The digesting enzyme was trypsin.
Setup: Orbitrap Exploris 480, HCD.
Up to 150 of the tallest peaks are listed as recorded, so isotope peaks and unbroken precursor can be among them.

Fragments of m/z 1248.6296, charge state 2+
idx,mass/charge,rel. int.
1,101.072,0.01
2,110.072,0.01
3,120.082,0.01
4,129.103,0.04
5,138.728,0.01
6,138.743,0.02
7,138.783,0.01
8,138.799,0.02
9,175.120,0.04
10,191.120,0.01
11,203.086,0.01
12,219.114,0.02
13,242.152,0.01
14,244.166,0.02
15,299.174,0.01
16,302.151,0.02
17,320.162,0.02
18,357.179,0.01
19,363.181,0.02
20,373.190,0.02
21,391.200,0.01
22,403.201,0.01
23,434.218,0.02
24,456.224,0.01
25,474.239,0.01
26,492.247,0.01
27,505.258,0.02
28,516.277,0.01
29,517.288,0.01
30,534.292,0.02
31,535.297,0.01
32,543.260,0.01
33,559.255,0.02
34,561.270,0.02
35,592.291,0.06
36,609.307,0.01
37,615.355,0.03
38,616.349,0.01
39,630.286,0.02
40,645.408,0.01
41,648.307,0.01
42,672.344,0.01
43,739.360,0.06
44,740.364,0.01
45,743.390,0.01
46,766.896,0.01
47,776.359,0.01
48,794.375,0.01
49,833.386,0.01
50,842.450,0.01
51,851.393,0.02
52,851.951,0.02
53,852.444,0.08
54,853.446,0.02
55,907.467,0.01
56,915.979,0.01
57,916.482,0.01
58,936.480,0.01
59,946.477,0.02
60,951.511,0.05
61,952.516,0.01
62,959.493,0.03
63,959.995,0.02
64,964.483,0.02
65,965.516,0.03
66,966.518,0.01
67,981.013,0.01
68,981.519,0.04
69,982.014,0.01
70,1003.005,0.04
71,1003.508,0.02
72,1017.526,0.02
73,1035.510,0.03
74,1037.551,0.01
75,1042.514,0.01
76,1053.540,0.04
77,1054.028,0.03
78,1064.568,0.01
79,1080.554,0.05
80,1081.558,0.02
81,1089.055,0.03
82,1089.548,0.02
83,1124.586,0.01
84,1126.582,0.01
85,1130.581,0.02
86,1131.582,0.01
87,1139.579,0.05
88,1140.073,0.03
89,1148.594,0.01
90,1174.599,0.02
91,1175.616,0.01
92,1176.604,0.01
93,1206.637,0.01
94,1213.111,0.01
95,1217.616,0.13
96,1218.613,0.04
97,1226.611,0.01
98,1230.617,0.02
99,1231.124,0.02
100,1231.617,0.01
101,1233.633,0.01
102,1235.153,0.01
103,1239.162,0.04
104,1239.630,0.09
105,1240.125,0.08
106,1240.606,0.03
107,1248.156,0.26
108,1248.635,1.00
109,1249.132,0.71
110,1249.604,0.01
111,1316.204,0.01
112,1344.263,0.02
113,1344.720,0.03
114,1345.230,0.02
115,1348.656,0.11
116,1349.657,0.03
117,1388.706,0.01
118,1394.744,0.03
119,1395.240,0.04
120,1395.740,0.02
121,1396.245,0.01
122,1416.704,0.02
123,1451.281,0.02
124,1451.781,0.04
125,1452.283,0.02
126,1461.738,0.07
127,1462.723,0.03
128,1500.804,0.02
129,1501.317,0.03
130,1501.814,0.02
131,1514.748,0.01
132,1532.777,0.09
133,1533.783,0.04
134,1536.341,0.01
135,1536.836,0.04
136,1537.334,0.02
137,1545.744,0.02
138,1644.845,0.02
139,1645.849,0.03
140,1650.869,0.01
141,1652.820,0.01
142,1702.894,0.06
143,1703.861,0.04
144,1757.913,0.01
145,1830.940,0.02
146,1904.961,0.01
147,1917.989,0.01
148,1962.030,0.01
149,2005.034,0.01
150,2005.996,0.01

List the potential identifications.
AFTATSSQGLALMHEVLFSAAGMR [99%]

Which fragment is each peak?
- 101.072: immonium Q
- 110.072: immonium H
- 120.082: immonium F
- 175.120: y1
- 191.120: a2
- 219.114: b2
- 242.152: GLA internal
- 299.174: QGL internal
- 302.151: b3-H2O
- 320.162: b3
- 363.181: y3
- 373.190: b4-H2O
- 391.200: b4
- 434.218: y4
- 474.239: b5-H2O
- 492.247: b5
- 505.258: y5
- 561.270: b6-H2O
- 592.291: y6
- 648.307: b7-H2O
- 739.360: y7
- 740.364: y7 M+1
- 766.896: y14++
- 776.359: b8-H2O
- 794.375: b8
- 833.386: b9-H2O
- 851.393: b9
- 851.951: y16++
- 852.444: y8
- 853.446: y8 M+1
- 907.467: y17-NH3++
- 915.979: y17++
- 916.482: y17++ M+1
- 936.480: a10
- 946.477: b10-H2O
- 951.511: y9
- 952.516: y9 M+1
- 959.493: y18++
- 959.995: y18++ M+1
- 964.483: b10
- 1003.005: y19++
- 1003.508: y19++ M+1
- 1035.510: b11
- 1053.540: y20++
- 1080.554: y10
- 1081.558: y10 M+1
- 1089.055: y21++
- 1089.548: y21++ M+1
- 1130.581: b12-H2O
- 1131.582: b12-H2O M+1
- 1139.579: y22++
- 1140.073: y22++ M+1
- 1148.594: b12
- 1213.111: y23++
- 1217.616: y11
- 1218.613: y11 M+1
- 1239.630: precursor-H2O++
- 1240.125: precursor-H2O++ M+1
- 1248.635: precursor++
- 1249.132: precursor++ M+1
- 1348.656: y12
- 1349.657: y12 M+1
- 1388.706: a14
- 1416.704: b14
- 1461.738: y13
- 1514.748: y14-H2O
- 1532.777: y14
- 1533.783: y14 M+1
- 1545.744: b15
- 1645.849: y15
- 1702.894: y16
- 1757.913: b17
- 1830.940: y17
- 1904.961: b18
- 1917.989: y18
- 2005.034: y19
Looks chimeric with: AMLQDIAVLTGGQVVSEDMGIKLENISVADLGTAKR (3+), giving b2 203.086, b5 559.255, y6 645.408, b6 672.344, b8 842.450